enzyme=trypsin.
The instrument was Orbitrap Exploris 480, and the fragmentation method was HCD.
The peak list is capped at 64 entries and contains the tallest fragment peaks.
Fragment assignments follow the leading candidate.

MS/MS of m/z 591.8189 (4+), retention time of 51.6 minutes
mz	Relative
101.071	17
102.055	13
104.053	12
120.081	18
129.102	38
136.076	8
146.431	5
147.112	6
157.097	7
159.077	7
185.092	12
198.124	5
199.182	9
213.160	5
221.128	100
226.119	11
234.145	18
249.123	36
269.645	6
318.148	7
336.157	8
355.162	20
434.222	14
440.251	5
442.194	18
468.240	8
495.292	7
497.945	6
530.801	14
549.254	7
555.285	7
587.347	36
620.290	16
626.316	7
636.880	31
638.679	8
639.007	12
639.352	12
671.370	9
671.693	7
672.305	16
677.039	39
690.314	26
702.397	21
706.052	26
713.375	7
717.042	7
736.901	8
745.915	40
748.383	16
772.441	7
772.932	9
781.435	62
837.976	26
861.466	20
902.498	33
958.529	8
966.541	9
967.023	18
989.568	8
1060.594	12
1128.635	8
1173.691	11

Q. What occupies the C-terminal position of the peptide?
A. Lysine, i.e. K.

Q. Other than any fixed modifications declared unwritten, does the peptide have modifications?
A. Modifications to report: none.

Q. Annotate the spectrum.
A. {"y1 +K": 147.112, "y2 +S": 234.145, "y4 +AE": 434.222, "y5 +D": 549.254, "y6 +A": 620.290, "y7 +K": 748.383, "y8 +L": 861.466, "y9 +K": 989.568, "y9++": 495.292, "y10 +A": 1060.594, "y10++": 530.801, "y11 +L": 1173.691, "y11++": 587.347, "y12++ +V": 636.880, "y13++ +M": 702.397, "y14++ +S": 745.915, "y15++ +A": 781.435, "y16++ +I": 837.976, "y17++ +E": 902.498, "y18++ +Q": 966.541, "y19+++ +P": 677.039, "y20+++ +S": 706.052, "b2 +TF": 249.123, "b3 +S": 336.157, "b6 +PQE": 690.314, "y1-H2O": 129.102, "y14-H2O++": 736.901, "y15-H2O++": 772.441, "y15-NH3++": 772.932, "b3-H2O": 318.148, "b6-H2O": 672.305, "a2": 221.128, "internal SP-CO": 157.097, "internal AS": 159.077, "internal SP": 185.092, "internal PQ-CO": 198.124, "internal VL": 213.160, "internal PQ": 226.119, "internal PQE": 355.162, "internal SPQE": 442.194, "internal PQEIAS": 626.316, "immonium Q": 101.071, "immonium E": 102.055, "immonium M": 104.053, "immonium F": 120.081}

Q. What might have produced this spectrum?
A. TFSPQEIASMVLAKLKADAESK [0.99]

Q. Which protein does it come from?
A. Chaperone protein DnaK (dnaK, B2UKV6), residues 111 to 132.